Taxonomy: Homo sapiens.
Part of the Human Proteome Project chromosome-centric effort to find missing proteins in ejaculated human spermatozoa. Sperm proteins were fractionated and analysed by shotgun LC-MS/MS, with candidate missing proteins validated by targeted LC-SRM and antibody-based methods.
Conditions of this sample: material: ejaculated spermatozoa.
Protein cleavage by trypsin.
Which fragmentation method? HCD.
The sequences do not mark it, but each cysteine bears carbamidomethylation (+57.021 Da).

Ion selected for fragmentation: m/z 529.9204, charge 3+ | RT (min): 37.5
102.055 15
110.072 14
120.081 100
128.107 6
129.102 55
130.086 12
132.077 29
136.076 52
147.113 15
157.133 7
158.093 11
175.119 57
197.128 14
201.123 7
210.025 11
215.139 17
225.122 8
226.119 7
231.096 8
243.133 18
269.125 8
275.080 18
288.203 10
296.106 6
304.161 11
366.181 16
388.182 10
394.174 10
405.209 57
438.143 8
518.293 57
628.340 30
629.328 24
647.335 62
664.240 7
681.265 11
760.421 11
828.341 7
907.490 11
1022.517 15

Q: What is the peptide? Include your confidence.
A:
- NCYKDFLEITER (confidence 99%)

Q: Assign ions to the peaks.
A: 102.055 [immonium E] | 120.081 [immonium F] | 136.076 [immonium Y] | 158.093 [y1-NH3] | 175.119 [y1] | 197.128 [internal-IT-H2O] | 215.139 [internal-IT] | 225.122 [internal-LE-H2O] | 231.096 [internal-TE] | 243.133 [internal-LE] | 275.080 [b2] | 304.161 [y2] | 388.182 [y3-NH3] | 405.209 [y3] | 438.143 [b3] | 518.293 [y4] | 629.328 [y5-H2O] | 647.335 [y5] | 664.240 [b5-NH3] | 681.265 [b5] | 760.421 [y6] | 828.341 [b6] | 907.490 [y7] | 1022.517 [y8]

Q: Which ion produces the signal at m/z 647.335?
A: The identity of the m/z 647.335 peak is y5: the last 5 residues (EITER), charge 1+.

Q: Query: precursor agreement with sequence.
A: With a calculated m/z of 529.9206, the error comes to -0.3 ppm.

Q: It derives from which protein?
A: Sperm-associated microtubule inner protein 5 (SPMIP5, Q8WW14), residues 132 to 143.